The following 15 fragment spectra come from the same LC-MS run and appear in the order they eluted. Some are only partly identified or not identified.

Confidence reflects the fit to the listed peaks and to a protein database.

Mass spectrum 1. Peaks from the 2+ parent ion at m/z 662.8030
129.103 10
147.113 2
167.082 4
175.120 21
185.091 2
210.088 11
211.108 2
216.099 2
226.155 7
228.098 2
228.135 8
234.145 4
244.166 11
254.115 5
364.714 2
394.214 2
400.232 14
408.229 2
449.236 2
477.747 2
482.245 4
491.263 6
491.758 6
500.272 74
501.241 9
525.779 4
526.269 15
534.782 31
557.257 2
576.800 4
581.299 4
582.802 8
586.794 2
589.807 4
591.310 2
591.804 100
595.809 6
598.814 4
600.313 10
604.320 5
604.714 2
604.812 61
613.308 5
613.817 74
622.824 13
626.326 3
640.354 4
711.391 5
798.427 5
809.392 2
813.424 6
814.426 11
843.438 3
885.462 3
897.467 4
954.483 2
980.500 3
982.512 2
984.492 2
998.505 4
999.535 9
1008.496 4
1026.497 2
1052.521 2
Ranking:
- GTS[Phospho]PSSATRPQR (98%)
Modifications: phosphorylation on S3
Theoretical neutral mass: 1323.5932 Da
Annotation: y1+ (175.120) | y3+ (400.232) | y6++ (364.714) | y7++ (408.229) | y9+ (999.535) | y9++ (500.272) | y5-NH3+ (640.354) | y6-NH3+ (711.391) | y7-NH3+ (798.427) | y8-NH3+ (885.462) | y9-NH3+ (982.512) | y9-H2O++ (491.263) | y9-NH3++ (491.758) | y10-H3PO4++ (534.782) | b3-H3PO4+ (228.098) | b11-H3PO4+ (1052.521) | precursor-H3PO4++ (613.817) | internal-PS-H2O (167.082) | internal-PS (185.091) | internal-PSSATR (600.313)

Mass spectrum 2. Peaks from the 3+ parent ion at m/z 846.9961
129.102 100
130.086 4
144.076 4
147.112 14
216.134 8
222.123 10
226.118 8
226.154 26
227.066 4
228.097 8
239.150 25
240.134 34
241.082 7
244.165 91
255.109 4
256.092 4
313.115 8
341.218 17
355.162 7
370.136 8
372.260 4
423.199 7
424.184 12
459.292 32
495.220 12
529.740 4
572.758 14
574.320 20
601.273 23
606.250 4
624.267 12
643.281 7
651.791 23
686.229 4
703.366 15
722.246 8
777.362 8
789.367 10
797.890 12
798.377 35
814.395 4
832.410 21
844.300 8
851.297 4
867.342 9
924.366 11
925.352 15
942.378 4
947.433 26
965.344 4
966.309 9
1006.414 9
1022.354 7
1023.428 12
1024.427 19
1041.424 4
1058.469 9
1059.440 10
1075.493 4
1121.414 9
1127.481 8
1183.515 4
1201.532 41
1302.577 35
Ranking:
- QKS[Phospho]DAEEDGVTGS[Phospho]QDEEDSKPK (98%)
Modifications: phosphorylation on S3 and phosphorylation on S13
Theoretical neutral mass: 2537.9684 Da
Annotation: y1+ (147.112) | y2+ (244.165) | y3+ (372.260) | y4+ (459.292) | y5+ (574.320) | y6+ (703.366) | y7+ (832.410) | y8+ (947.433) | y9+ (1075.493) | b6++ (370.136) | y1-H2O+ (129.102) | y1-NH3+ (130.086) | y2-H2O+ (226.154) | y7-H2O+ (814.395) | y9-NH3+ (1058.469) | y9-NH3++ (529.740) | y10-H3PO4++ (572.758) | y11-H3PO4+ (1201.532) | y11-H3PO4++ (601.273) | y12-H3PO4+ (1302.577) | y12-H3PO4++ (651.791) | b2-H2O+ (239.150) | b2-NH3+ (240.134) | b6-NH3+ (722.246) | b8-NH3+ (966.309) | b9-H3PO4+ (942.378) | b9-H2O+ (1022.354) | b10-H2O+ (1121.414) | internal-SK (216.134)

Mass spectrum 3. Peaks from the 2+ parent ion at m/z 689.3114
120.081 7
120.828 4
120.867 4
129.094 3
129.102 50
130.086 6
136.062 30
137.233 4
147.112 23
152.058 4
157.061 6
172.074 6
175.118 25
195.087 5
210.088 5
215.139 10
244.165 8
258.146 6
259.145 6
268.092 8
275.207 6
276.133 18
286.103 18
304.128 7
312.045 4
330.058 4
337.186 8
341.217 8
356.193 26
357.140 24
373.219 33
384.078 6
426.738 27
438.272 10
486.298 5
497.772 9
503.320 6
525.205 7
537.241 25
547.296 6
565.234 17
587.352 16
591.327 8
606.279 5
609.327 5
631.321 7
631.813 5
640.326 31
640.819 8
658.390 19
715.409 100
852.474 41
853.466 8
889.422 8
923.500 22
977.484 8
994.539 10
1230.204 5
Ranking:
- SS[Phospho]EAAHGATLPTR (70%)
- S[Phospho]SEAAHGATLPTR (25%)
Localization is not certain.
Annotation, taking the likeliest candidate: y1+ (175.118) | y3+ (373.219) | y4+ (486.298) | y5+ (587.352) | y6+ (658.390) | y7+ (715.409) | y8+ (852.474) | y8++ (426.738) | y9+ (923.500) | y10+ (994.539) | y10++ (497.772) | b3+ (384.078) | y2-NH3+ (259.145) | y3-NH3+ (356.193) | b2-H3PO4+ (157.061) | b3-H3PO4+ (286.103) | b4-H3PO4+ (357.140) | b6-H3PO4+ (565.234) | precursor-H3PO4++ (640.326) | internal-HG (195.087) | internal-TL (215.139)

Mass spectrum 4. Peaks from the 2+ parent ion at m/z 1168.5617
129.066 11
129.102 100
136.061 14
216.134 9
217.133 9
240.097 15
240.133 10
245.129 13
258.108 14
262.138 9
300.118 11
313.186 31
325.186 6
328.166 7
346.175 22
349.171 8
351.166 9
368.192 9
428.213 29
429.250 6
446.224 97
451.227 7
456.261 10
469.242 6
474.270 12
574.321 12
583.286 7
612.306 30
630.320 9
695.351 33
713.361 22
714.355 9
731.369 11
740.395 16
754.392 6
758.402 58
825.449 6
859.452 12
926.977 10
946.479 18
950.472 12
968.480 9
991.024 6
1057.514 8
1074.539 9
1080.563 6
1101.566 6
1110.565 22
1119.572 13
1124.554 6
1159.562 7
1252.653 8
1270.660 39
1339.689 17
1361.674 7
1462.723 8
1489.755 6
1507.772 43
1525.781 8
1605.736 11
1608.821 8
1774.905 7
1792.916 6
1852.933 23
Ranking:
- EQKPFTPAS[Phospho]PVQSTPSKPSDK (99%)
Modifications: phosphorylation on S9
Theoretical neutral mass: 2335.1097 Da
Annotation: y2+ (262.138) | y3+ (349.171) | y4+ (446.224) | y5+ (574.321) | y7+ (758.402) | y8+ (859.452) | y9+ (946.479) | y10+ (1074.539) | y12+ (1270.660) | y15+ (1605.736) | b2+ (258.108) | b5+ (630.320) | b6+ (731.369) | y1-H2O+ (129.102) | y4-H2O+ (428.213) | y7-H2O+ (740.395) | y10-NH3+ (1057.514) | y12-H2O+ (1252.653) | y13-H3PO4+ (1339.689) | y15-H3PO4+ (1507.772) | y15-H3PO4++ (754.392) | y16-H3PO4+ (1608.821) | y18-H3PO4+ (1852.933) | y18-H3PO4++ (926.977) | y19-H3PO4++ (991.024) | b2-H2O+ (240.097) | b3-H2O+ (368.192) | b5-H2O+ (612.306) | b6-H2O+ (713.361) | b6-NH3+ (714.355) | b9-H3PO4+ (968.480) | b17-H3PO4+ (1792.916) | precursor-H3PO4++ (1119.572) | precursor-H2O++ (1159.562) | internal-SK (216.134) | internal-PF-CO (217.133) | internal-PF (245.129) | internal-PSD (300.118) | internal-PSK (313.186) | internal-PVQ (325.186) | internal-PFT-H2O (328.166) | internal-PFT (346.175) | internal-KPFT (474.270)

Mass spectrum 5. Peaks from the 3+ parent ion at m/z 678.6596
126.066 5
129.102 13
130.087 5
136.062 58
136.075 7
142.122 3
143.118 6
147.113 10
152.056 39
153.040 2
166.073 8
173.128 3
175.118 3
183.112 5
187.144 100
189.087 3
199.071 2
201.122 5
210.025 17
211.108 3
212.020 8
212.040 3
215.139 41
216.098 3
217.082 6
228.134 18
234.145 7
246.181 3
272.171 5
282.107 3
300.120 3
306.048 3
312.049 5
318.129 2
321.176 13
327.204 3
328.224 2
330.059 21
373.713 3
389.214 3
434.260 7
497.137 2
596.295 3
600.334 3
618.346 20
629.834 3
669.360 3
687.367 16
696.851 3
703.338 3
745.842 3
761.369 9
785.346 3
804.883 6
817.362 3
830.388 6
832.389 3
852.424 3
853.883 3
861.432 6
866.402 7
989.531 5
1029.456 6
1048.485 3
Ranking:
- TLLSETSSQSSKS[Phospho]PSLSSK (98%)
Modifications: phosphorylation on S13
Theoretical neutral mass: 2032.9566 Da
Annotation: y1+ (147.113) | y2+ (234.145) | y3+ (321.176) | y4+ (434.260) | y6+ (618.346) | y7+ (785.346) | y14++ (745.842) | y16++ (853.883) | b2+ (215.139) | b3+ (328.224) | y1-H2O+ (129.102) | y1-NH3+ (130.087) | y6-H2O+ (600.334) | y7-H3PO4+ (687.367) | y10-H3PO4+ (989.531) | y14-H3PO4++ (696.851) | y15-H3PO4++ (761.369) | y16-H3PO4++ (804.883) | y17-H3PO4++ (861.432) | a2+ (187.144) | internal-LS-CO (173.128) | internal-LS-H2O (183.112) | internal-TS (189.087) | internal-SE-H2O (199.071) | internal-LS (201.122) | internal-SQ (216.098) | internal-SE (217.082) | internal-SET-H2O (300.120) | internal-SET (318.129)
Likely interfering peptide: INVYYNEAAGNK (2+), giving b2+ (228.134) | b3+ (327.204) | y4+ (389.214) | y7+ (703.338) | y8+ (866.402)

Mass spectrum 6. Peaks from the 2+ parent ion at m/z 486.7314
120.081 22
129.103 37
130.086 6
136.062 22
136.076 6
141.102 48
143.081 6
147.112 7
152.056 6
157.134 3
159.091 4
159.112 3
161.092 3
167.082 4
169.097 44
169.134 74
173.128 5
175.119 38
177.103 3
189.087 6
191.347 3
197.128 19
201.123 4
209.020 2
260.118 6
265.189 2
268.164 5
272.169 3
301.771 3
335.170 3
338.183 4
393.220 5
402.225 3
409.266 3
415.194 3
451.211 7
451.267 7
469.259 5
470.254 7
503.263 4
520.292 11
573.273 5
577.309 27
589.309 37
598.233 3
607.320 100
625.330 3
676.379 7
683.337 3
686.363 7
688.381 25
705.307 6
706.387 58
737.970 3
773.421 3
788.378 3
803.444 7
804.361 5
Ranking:
- APVSS[Phospho]LYR (75%)
- APVS[Phospho]SLYR (20%)
Localization is not certain.
Annotation, taking the likeliest candidate: y1+ (175.119) | y2+ (338.183) | y3+ (451.267) | y5+ (705.307) | y6+ (804.361) | y7++ (451.211) | b2+ (169.097) | b3+ (268.164) | y4-H3PO4+ (520.292) | y5-H3PO4+ (607.320) | y6-H3PO4+ (706.387) | y7-H3PO4+ (803.444) | y7-H3PO4++ (402.225) | a2+ (141.102) | internal-PV-CO (169.134) | internal-PV (197.128) | immonium Y (136.076)

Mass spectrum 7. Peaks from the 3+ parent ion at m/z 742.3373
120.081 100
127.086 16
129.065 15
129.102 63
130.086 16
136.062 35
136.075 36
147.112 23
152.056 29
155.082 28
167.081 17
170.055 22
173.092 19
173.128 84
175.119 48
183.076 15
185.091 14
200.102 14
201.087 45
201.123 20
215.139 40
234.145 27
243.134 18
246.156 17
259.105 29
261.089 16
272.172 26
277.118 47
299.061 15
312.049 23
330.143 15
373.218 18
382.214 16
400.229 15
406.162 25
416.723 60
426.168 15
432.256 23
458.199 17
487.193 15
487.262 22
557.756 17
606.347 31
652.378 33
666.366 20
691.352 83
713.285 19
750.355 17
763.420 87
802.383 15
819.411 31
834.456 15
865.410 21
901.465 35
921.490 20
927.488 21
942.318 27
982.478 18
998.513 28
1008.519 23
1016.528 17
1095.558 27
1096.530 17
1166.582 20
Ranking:
- KGS[Phospho]SSSVC[Carbamidomethyl]SVASSSDISLASTK (25%)
- KGSSS[Phospho]SVC[Carbamidomethyl]SVASSSDISLASTK (25%)
- KGSS[Phospho]SSVC[Carbamidomethyl]SVASSSDISLASTK (20%)
- KGSSSS[Phospho]VC[Carbamidomethyl]SVASSSDISLASTK (15%)
Localization is not certain.
Annotation, taking the likeliest candidate: y1+ (147.112) | y6+ (606.347) | y8+ (834.456) | y9+ (921.490) | y10+ (1008.519) | y11+ (1095.558) | y12+ (1166.582) | b7+ (713.285) | y1-H2O+ (129.102) | y1-NH3+ (130.086)

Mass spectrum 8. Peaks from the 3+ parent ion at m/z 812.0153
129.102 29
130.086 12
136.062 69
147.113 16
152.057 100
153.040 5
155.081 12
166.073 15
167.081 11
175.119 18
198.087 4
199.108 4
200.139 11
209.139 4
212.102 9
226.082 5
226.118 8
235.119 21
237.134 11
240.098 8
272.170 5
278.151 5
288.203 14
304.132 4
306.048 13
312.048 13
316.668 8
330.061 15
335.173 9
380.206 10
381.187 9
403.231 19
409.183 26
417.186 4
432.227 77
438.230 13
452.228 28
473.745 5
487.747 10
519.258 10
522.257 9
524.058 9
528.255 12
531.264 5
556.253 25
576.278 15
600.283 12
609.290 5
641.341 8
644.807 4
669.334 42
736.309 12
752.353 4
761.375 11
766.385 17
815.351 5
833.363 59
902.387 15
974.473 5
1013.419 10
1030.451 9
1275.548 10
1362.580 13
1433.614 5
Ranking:
- DGVHFLPHASSS[Phospho]AQSPC[Carbamidomethyl]GSPGMK (35%)
- DGVHFLPHASS[Phospho]SAQSPC[Carbamidomethyl]GSPGMK (25%)
- DGVHFLPHASSSAQS[Phospho]PC[Carbamidomethyl]GSPGMK (25%)
- DGVHFLPHAS[Phospho]SSAQSPC[Carbamidomethyl]GSPGMK (15%)
Localization is not certain.
Annotation, taking the likeliest candidate: y1+ (147.113) | y2+ (278.151) | y3+ (335.173) | y4+ (432.227) | y5+ (519.258) | y6+ (576.278) | y7+ (736.309) | y8+ (833.363) | y8++ (417.186) | y19++ (1013.419) | b4+ (409.183) | b5+ (556.253) | b6+ (669.334) | b7+ (766.385) | b8++ (452.228) | b9+ (974.473) | b9++ (487.747) | b10++ (531.264) | y1-H2O+ (129.102) | y1-NH3+ (130.086) | y8-H2O+ (815.351) | y9-H2O+ (902.387) | y10-H2O+ (1030.451) | y13-H3PO4+ (1275.548) | y14-H3PO4+ (1362.580) | y15-H3PO4+ (1433.614) | b10-H2O++ (522.257) | b12-H3PO4++ (609.290) | b13-H3PO4++ (644.807) | b15-H3PO4++ (752.353) | a4+ (381.187) | a5+ (528.255) | a6+ (641.341) | internal-PG (155.081) | internal-VH-CO (209.139) | internal-PH (235.119) | internal-VH (237.134)

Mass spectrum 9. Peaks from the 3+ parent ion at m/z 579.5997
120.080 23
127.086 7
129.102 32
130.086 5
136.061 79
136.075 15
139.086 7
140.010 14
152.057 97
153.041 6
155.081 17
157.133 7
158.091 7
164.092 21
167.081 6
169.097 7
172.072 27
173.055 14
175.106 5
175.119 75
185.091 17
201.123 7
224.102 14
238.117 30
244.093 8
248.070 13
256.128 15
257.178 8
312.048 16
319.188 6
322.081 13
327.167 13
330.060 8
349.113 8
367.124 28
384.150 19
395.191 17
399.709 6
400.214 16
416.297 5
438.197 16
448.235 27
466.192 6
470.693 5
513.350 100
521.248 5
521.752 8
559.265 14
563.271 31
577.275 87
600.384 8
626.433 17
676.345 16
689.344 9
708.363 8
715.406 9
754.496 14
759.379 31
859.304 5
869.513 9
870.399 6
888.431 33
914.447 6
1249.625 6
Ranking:
- GPS[Phospho]PASC[Carbamidomethyl]MDQLPIKR (98%)
Modifications: phosphorylation on S3 and carbamidomethylation on C7
Theoretical neutral mass: 1735.7787 Da
Annotation: y1+ (175.119) | y3+ (416.297) | y4+ (513.350) | y4++ (257.178) | y5+ (626.433) | y6+ (754.496) | y7+ (869.513) | y12++ (708.363) | b2+ (155.081) | b3+ (322.081) | y1-NH3+ (158.091) | b3-H3PO4+ (224.102) | a2+ (127.086) | internal-PAS-H2O (238.117) | internal-PAS (256.128)

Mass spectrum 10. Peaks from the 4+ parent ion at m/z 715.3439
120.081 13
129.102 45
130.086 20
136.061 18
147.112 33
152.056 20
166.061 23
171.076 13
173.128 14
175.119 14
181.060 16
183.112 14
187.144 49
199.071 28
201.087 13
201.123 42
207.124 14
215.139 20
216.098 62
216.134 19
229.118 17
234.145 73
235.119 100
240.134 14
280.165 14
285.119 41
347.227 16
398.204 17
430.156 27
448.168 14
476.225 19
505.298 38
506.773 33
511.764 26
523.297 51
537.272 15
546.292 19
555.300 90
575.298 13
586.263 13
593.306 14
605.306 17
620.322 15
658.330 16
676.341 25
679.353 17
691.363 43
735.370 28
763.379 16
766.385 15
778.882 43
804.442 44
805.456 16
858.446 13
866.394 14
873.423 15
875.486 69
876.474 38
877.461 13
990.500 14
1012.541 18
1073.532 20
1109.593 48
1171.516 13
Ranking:
- SQS[Phospho]LPHSATVTLSGTSDPHALADSALSK (65%)
- SQSLPHS[Phospho]ATVTLSGTSDPHALADSALSK (20%)
- SQSLPHSAT[Phospho]VTLSGTSDPHALADSALSK (15%)
Localization is not certain.
Annotation, taking the likeliest candidate: y1+ (147.112) | y2+ (234.145) | y3+ (347.227) | y5+ (505.298) | y6+ (620.322) | y7+ (691.363) | y8+ (804.442) | y9+ (875.486) | y10+ (1012.541) | y10++ (506.773) | y11+ (1109.593) | y11++ (555.300) | y15++ (735.370) | y16++ (778.882) | b2+ (216.098) | y1-H2O+ (129.102) | y1-NH3+ (130.086) | y2-H2O+ (216.134) | y4-NH3++ (201.123) | y9-NH3+ (858.446) | y11-H2O++ (546.292) | b2-NH3+ (199.071) | b3-H3PO4+ (285.119) | b4-H3PO4+ (398.204) | b10-H3PO4+ (990.500) | b11-H2O+ (1171.516) | b11-H2O++ (586.263) | b17-H2O++ (866.394) | internal-TL-CO (187.144) | internal-PH-CO (207.124) | internal-TL (215.139) | internal-PH (235.119) | internal-PHSATV (593.306) | internal-PHALAD (605.306)

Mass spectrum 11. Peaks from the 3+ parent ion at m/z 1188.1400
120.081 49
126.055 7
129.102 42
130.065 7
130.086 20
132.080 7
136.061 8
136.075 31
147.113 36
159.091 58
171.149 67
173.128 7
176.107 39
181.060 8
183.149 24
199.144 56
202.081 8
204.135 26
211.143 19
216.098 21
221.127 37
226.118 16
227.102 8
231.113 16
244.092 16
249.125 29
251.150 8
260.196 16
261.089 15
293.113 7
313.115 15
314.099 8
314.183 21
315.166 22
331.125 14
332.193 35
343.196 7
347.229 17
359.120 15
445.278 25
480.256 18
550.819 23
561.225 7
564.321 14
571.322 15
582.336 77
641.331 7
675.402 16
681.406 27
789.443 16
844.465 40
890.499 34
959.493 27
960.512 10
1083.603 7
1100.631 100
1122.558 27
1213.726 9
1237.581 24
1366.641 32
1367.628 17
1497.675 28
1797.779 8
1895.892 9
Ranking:
- FTSQDS[Phospho]PDGQYENSEGGWMEDYDYVHLQGK (55%)
- FTSQDSPDGQYENS[Phospho]EGGWMEDYDYVHLQGK (25%)
- FTS[Phospho]QDSPDGQYENSEGGWMEDYDYVHLQGK (10%)
Localization is not certain.
Annotation, taking the likeliest candidate: y1+ (147.113) | y2+ (204.135) | y3+ (332.193) | y4+ (445.278) | y5+ (582.336) | y6+ (681.406) | y7+ (844.465) | y8+ (959.493) | y8++ (480.256) | y9+ (1122.558) | y10+ (1237.581) | y11+ (1366.641) | y12+ (1497.675) | y15+ (1797.779) | b2+ (249.125) | y1-H2O+ (129.102) | y1-NH3+ (130.086) | y3-H2O+ (314.183) | y3-NH3+ (315.166) | b2-H2O+ (231.113) | b5-H2O+ (561.225) | a2+ (221.127) | internal-NS (202.081) | internal-SQ (216.098) | internal-QD (244.092) | internal-HL (251.150) | internal-ME (261.089) | internal-YE (293.113) | internal-SQD-H2O (313.115) | internal-SQD (331.125) | immonium F (120.081) | immonium Y (136.075) | immonium W (159.091)

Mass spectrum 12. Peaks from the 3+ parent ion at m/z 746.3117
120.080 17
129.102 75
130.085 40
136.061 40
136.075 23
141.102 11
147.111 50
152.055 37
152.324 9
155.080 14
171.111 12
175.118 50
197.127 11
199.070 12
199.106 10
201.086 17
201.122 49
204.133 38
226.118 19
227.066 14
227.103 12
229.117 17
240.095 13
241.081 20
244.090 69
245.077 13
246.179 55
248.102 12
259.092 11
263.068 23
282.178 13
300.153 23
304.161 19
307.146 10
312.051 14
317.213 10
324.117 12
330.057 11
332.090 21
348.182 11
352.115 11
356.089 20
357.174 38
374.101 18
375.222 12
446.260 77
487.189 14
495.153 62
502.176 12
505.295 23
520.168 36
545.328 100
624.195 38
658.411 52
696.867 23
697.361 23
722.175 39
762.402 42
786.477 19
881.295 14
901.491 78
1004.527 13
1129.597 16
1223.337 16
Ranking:
- M[Oxidation]DS[Phospho]YEQEEDIDQIVAEVK (99%)
Modifications: oxidation on M1 and phosphorylation on S3
Theoretical neutral mass: 2235.9130 Da
Annotation: y1+ (147.111) | y2+ (246.179) | y3+ (375.222) | y4+ (446.260) | y5+ (545.328) | y6+ (658.411) | y7+ (786.477) | y8+ (901.491) | y10+ (1129.597) | b2+ (263.068) | b5+ (722.175) | b9+ (1223.337) | y1-H2O+ (129.102) | y1-NH3+ (130.085) | b2-CH4SO+ (199.070) | b3-H3PO4+ (332.090) | b4-H3PO4+ (495.153) | b5-H3PO4+ (624.195) | b7-H3PO4+ (881.295) | internal-VA (171.111) | internal-AE (201.086) | internal-DI-CO (201.122) | internal-ED-H2O (227.066) | internal-DI (229.117) | internal-EE-H2O (241.081) | internal-DQ (244.090) | internal-ED (245.077) | internal-EE (259.092) | internal-VAE (300.153) | internal-IDQ (357.174) | internal-QEED (502.176) | immonium Y (136.075)

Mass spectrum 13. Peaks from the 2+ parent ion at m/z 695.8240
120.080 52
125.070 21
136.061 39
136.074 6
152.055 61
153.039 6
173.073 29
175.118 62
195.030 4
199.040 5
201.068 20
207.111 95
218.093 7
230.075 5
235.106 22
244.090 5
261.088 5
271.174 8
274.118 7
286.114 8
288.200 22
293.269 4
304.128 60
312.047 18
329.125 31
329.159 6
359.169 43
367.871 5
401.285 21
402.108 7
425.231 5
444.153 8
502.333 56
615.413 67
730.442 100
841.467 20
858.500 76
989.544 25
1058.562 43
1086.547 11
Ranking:
- SFS[Phospho]MQDLTLIR (99%)
Modifications: phosphorylation on S3
Theoretical neutral mass: 1389.6364 Da
Annotation: y1+ (175.118) | y2+ (288.200) | y3+ (401.285) | y4+ (502.333) | y5+ (615.413) | y6+ (730.442) | y7+ (858.500) | y8+ (989.544) | b2+ (235.106) | b3+ (402.108) | y2-NH3+ (271.174) | y7-NH3+ (841.467) | y9-H3PO4+ (1058.562) | b3-H3PO4+ (304.128) | a2+ (207.111) | internal-QD (244.090) | immonium F (120.080)

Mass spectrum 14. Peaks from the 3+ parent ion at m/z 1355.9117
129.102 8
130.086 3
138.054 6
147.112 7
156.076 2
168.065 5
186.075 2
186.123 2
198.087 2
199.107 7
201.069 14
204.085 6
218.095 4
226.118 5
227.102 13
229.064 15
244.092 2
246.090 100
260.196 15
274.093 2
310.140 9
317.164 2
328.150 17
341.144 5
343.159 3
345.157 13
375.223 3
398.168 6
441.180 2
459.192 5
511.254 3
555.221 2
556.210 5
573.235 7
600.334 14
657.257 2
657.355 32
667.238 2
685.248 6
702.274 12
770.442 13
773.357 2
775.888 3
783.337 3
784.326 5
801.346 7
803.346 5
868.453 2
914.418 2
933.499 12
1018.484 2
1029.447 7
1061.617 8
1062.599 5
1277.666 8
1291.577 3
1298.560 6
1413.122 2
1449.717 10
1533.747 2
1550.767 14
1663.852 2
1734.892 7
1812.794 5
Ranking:
- MNVPETMNEVLDMS[Phospho]DDEGEDAITGDTDKYLGPQDLK (90%)
- MNVPET[Phospho]MNEVLDMSDDEGEDAITGDTDKYLGPQDLK (10%)
Localization is not certain.
Modifications: phosphorylation on S14
Theoretical neutral mass: 4064.7102 Da
Annotation, taking the likeliest candidate: y1+ (147.112) | y2+ (260.196) | y3+ (375.223) | y5+ (600.334) | y6+ (657.355) | y7+ (770.442) | y8+ (933.499) | y11+ (1277.666) | y13+ (1449.717) | y14+ (1550.767) | y14++ (775.888) | y15+ (1663.852) | y16+ (1734.892) | y19++ (1018.484) | b2+ (246.090) | b3+ (345.157) | b7+ (803.346) | y1-H2O+ (129.102) | y1-NH3+ (130.086) | y14-NH3+ (1533.747) | b2-NH3+ (229.064) | a2+ (218.095) | a3+ (317.164) | internal-PE-CO (199.107) | internal-PQ (226.118) | internal-PE (227.102) | internal-NE (244.092) | internal-PET-H2O (310.140) | internal-PET (328.150) | internal-PQD (341.144) | internal-NEV (343.159) | internal-GPQD (398.168) | internal-PETM (459.192) | internal-PETMN (573.235) | internal-PETMNE (702.274)

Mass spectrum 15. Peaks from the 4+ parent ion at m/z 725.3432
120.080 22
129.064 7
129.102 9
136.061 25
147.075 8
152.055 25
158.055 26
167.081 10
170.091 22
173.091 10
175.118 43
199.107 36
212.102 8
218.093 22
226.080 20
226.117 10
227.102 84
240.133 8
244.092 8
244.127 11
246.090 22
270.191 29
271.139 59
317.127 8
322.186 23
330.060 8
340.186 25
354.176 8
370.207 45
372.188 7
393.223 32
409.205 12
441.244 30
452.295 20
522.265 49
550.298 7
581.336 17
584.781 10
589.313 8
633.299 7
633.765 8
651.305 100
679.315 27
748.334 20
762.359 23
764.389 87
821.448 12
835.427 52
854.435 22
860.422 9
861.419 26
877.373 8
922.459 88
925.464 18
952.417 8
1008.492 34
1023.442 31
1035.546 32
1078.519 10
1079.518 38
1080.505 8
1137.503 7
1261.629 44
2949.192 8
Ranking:
- RLS[Phospho]LESEGANEGATAAPELSALEEAFR (99%)
Modifications: phosphorylation on S3
Theoretical neutral mass: 2897.3444 Da
Annotation: y1+ (175.118) | y2+ (322.186) | y3+ (393.223) | y4+ (522.265) | y5+ (651.305) | y6+ (764.389) | y7+ (835.427) | y8+ (922.459) | y9+ (1035.546) | y11+ (1261.629) | b2+ (270.191) | b5+ (679.315) | b8+ (952.417) | b9+ (1023.442) | b11++ (633.765) | y5-H2O+ (633.299) | b4-H3PO4+ (452.295) | b5-H3PO4+ (581.336) | b7-H2O+ (877.373) | b8-H3PO4+ (854.435) | b9-H3PO4+ (925.464) | b11-H3PO4++ (584.781) | internal-GA (129.064) | internal-AT (173.091) | internal-PE-CO (199.107) | internal-NE-H2O (226.080) | internal-ATA-H2O (226.117) | internal-PE (227.102) | internal-AAP (240.133) | internal-NE (244.092) | internal-ATA (244.127) | internal-PEL (340.186) | immonium F (120.080)

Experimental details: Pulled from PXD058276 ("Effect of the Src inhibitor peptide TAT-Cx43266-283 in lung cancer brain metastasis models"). Source species: Mus musculus. Protease used: trypsin. Tandem mass spectra were obtained on Q Exactive.